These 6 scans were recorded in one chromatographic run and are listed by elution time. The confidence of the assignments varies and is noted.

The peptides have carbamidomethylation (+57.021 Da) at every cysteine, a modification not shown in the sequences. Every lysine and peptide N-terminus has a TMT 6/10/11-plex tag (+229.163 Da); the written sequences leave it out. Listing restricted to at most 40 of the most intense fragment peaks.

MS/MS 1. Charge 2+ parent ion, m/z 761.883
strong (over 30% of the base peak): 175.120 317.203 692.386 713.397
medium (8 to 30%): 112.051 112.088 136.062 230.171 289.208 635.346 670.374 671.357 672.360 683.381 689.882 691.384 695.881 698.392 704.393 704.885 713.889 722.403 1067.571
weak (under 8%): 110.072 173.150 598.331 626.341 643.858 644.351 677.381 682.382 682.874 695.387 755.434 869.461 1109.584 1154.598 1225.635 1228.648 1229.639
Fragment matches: y(1)+ at 175.12, b(1)+ at 317.20, tag ion at 230.17, a(1)+ at 289.21, b(5)-H2O+ at 671.36, immonium R-NH3 at 112.09, b(7)-H3PO4+ at 869.46
Hits:
* SPTSSPT(+79.97)PQRR, 45%
* SPTSS(+79.97)PTPQRR, 25%
* SPTS(+79.97)SPTPQRR, 10%
* SPT(+79.97)SSPTPQRR, 5%
The doubt is over which residue is modified.

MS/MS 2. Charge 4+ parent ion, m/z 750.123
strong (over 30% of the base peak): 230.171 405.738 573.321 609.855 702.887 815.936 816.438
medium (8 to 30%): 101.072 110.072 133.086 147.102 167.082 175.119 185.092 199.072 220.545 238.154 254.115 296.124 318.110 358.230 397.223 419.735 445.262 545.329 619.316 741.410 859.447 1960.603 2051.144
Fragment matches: y(13)++ isotope at 816.44, b(4)+ at 573.32, y(13)++ at 815.94, y(9)++ at 609.86, tag ion at 230.17, y(11)++ at 702.89, int PS-H2O at 167.08, b(6)-H3PO4+ at 741.41, y(1)+ at 175.12, y(14)++ at 859.45, b(2)+ at 358.23, b(3)+ at 445.26, y(8)++ at 545.33, int PS at 185.09, immonium Q at 101.07, y(6)+ at 619.32
Hits:
* GASQVS(+79.97)PSEQSPEADEKLSGQATR, 85%
* something unlisted, 15%

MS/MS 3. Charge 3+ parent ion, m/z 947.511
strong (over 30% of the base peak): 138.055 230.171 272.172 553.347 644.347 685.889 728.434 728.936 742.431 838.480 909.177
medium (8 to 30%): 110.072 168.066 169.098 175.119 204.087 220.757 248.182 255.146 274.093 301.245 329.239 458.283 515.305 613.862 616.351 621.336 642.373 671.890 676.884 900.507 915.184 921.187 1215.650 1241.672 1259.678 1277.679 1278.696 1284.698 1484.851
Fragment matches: tag ion at 230.17, b(9)++ at 685.89, b(10)++ at 742.43, y(8)+ at 838.48, y(5)+ at 553.35, y(2)+ at 272.17, b(4)+ at 644.35, y(2)-NH3+ at 255.15, y(13)-H3PO4+ at 1259.68, b(1)+ at 329.24, y(1)+ at 175.12, b(2)+ at 458.28, b(9)-H2O++ at 676.88, a(1)+ at 301.25, b(8)++ at 642.37, b(7)++ at 613.86, int PA at 169.10, a(4)+ at 616.35, b(3)+ at 515.31
Hits:
* VEGEPQKGSLPPASS(+79.97)PTSPALPR, 85%
* VEGEPQKGSLPPAS(+79.97)SPTSPALPR, 10%
The doubt is over which residue is modified.

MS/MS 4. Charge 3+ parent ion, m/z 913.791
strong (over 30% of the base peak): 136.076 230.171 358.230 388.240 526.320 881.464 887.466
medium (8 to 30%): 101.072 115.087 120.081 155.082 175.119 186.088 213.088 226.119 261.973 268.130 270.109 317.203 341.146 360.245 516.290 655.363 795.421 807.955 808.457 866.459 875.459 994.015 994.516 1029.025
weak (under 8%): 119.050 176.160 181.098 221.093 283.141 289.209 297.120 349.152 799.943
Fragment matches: tag ion at 230.17, y(7)+ at 887.47, b(2)+ at 388.24, b(5)-H3PO4+ at 655.36, b(1)+ at 317.20, immonium Q at 101.07, y(11)++ isotope at 808.46, y(1)+ at 175.12, a(2)+ at 360.25, y(11)++ at 807.96, y(4)+ at 516.29, y(14)++ at 994.02, a(1)+ at 289.21
Hits:
* SAPTS(+79.97)PCDQELKELENNIR, 75%
* SAPT(+79.97)SPCDQELKELENNIR, 10%
The doubt is over which residue is modified.

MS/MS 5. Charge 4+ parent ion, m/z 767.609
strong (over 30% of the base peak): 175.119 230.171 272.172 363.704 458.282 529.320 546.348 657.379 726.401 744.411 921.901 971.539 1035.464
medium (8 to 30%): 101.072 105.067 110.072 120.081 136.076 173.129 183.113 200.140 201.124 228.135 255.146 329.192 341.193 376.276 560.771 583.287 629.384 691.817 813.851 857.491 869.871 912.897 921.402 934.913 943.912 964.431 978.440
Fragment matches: b(5)+ at 744.41, y(2)+ at 272.17, b(4)+ at 657.38, b(2)+ at 458.28, b(5)-H2O+ at 726.40, b(3)+ at 529.32, y(1)+ at 175.12, b(7)+ at 971.54, tag ion at 230.17, int SL-CO at 173.13, int LN-CO at 200.14, b(6)+ at 857.49, immonium F at 120.08, y(2)-NH3+ at 255.15, int LN at 228.14, immonium Q at 101.07, int SL-H2O at 183.11, int SL at 201.12, y(3)-H3PO4+ at 341.19, a(4)+ at 629.38, immonium Y at 136.08
Hits:
* LDAQSLNLSQEDFDRYMSGQTS(+79.97)PR, 75%
* LDAQSLNLSQEDFDRYMS(+79.97)GQTSPR, 5%
* something unlisted, 20%
The doubt is over which residue is modified.

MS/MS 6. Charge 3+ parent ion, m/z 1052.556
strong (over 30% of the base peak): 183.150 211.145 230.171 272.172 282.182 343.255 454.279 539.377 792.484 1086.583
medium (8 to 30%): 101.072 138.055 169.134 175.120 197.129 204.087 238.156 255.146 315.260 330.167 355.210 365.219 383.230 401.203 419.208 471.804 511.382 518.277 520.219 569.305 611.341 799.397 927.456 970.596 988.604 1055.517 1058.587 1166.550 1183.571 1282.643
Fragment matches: b(3)+ at 539.38, int PI-CO at 183.15, b(1)+ at 343.26, b(8)+ at 1086.58, y(2)+ at 272.17, b(6)-H3PO4+ at 792.48, int PI at 211.15, y(4)-CH4SO+ at 454.28, tag ion at 230.17, int PIA at 282.18, y(3)+ at 419.21, int PIATID at 611.34, y(10)-CH4SO+ at 1183.57, y(2)-NH3+ at 255.15, int PIAT at 383.23, y(1)+ at 175.12, y(3)-CH4SO+ at 355.21, y(9)-CH4SO+ at 1055.52, a(8)+ at 1058.59, a(3)+ at 511.38, y(8)-CH4SO+ at 927.46, y(7)-CH4SO+ at 799.40, int TID at 330.17, int PV-CO at 169.13, b(8)-H3PO4+ at 988.60, int ATID at 401.20, y(4)+ at 518.28, a(1)+ at 315.26, immonium Q at 101.07, y(11)-CH4SO+ at 1282.64, y(5)-CH4SO+ at 569.31, int PV at 197.13
Hits:
* IPVPSS(+79.97)PVPIATIDLVQQQTEDVM(+15.99)PR, 65%
* IPVPS(+79.97)SPVPIATIDLVQQQTEDVM(+15.99)PR, 25%
The doubt is over which residue is modified.

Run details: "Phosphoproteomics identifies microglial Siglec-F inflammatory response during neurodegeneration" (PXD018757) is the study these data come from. organism=Mus musculus. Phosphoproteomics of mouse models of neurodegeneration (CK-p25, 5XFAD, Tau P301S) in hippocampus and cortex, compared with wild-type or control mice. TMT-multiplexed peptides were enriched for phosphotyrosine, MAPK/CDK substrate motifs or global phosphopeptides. Urea lysis, trypsin digestion, TMT 6/10-plex labelling, pTyr IP plus IMAC, pSer/pThr motif IP, high-pH fractionation, Fe-NTA; nanoLC-MS/MS on Q Exactive Plus/HF-X Orbitrap, HCD. The sample: method: TMT labelled, phosphopeptide enrichment, LC-MS/MS. Proteolytic enzyme: trypsin. Fragmentation was done with HCD.